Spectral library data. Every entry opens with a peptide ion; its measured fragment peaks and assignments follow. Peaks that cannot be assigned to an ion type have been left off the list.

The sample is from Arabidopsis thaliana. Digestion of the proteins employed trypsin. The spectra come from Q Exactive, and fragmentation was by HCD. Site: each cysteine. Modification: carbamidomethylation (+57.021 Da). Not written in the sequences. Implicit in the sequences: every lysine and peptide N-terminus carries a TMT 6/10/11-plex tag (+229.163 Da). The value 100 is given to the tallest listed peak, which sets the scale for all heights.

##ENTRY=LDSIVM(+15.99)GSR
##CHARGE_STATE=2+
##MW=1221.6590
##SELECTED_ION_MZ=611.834
112.087, Intensität 3 = imm(R-NH3)
158.093, Intensität 5 = y1-NH3+
175.118, Intensität 13 = y1+
230.169, Intensität 24 = cleaved tag
245.125, Intensität 3 = y2-NH3+
262.151, Intensität 2 = y2+
302.143, Intensität 2 = y3-NH3+
315.260, Intensität 4 = a1+
316.149, Intensität 2 = int(DSI)
319.171, Intensität 3 = y3+
343.252, Intensität 6 = b1+
440.262, Intensität 1 = b2-H2O+
458.286, Intensität 10 = b2+
545.311, Intensität 8 = b3+
579.835, Intensität 100 = p-CH4SO++
630.398, Intensität 6 = a4+
640.380, Intensität 2 = b4-H2O+
658.393, Intensität 16 = b4+
701.390, Intensität 12 = y7-CH4SO+
729.468, Intensität 16 = a5+
757.461, Intensität 11 = b5+
765.398, Intensität 2 = y7+
816.412, Intensität 6 = y8-CH4SO+
840.497, Intensität 3 = b6-CH4SO+
Probability correct: 0.99